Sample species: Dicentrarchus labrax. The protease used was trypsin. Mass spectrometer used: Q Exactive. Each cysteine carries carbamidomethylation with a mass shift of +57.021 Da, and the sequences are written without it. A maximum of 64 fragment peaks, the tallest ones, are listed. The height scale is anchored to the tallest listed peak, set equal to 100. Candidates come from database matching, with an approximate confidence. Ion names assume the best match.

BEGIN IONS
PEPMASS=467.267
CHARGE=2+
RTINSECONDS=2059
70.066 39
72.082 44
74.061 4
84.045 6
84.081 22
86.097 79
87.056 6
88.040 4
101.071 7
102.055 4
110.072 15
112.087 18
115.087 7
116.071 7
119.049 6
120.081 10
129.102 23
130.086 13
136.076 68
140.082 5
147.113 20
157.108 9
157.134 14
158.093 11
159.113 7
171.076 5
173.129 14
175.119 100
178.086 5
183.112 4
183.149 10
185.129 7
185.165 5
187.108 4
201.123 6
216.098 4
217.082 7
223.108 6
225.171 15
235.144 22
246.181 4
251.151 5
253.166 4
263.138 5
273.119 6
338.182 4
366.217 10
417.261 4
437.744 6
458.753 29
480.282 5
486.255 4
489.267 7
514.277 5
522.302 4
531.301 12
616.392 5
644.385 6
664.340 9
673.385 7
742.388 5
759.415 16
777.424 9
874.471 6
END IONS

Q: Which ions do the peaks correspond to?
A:
imm(L/I)	86.097
imm(N)	87.056
imm(D)	88.040
imm(R-NH3)	112.087
imm(F)	120.081
y1-H2O	157.108
y1-NH3	158.093
y1	175.119
b2-NH3	253.166
y2-NH3	273.119
b3	417.261
prec-NH3^2	458.753
b4-NH3	514.277
b4	531.301
a5	616.392
b5	644.385
y5	664.340
b6-NH3	742.388
b6	759.415
y6	777.424

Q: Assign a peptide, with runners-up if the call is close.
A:
1) RIFNIDR (99%)